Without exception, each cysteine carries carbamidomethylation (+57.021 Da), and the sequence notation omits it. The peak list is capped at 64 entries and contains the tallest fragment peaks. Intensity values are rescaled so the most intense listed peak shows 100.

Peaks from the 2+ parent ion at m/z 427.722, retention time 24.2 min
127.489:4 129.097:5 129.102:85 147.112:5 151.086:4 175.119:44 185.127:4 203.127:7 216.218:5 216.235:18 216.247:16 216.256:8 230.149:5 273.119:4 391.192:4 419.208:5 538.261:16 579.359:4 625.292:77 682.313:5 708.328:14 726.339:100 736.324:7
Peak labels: 175.119 is y1 +R, 391.192 is y3 +TD, 538.261 is y4 +F, 625.292 is y5 +S, 726.339 is y6 +T, 230.149 is b2 +KT, 273.119 is y2-NH3, 708.328 is y6-H2O, 419.208 is p-NH3 2+
First choice: KTSFTDR
How sure: confident, 99%
PTMs: none | Measured neutral mass: 853.429 Da | Order not shown by the fragments: T5-D6

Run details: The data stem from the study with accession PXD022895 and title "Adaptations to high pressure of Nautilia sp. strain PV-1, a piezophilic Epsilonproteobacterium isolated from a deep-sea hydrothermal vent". Sample species: Nautilia sp. PV-1. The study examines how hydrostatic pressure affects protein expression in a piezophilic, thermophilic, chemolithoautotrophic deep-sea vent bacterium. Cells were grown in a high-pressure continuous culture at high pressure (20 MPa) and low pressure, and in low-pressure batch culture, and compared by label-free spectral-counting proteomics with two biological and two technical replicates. Cells lysed in Laemmli buffer with sonication and urea, SDS-PAGE gel bands trypsin-digested, peptides desalted on a precolumn and separated on a 75 µm nano column; label-free spectral counting on Q Exactive HF with nanoelectrospray. Enzyme: trypsin. Spectrometer: Q Exactive HF.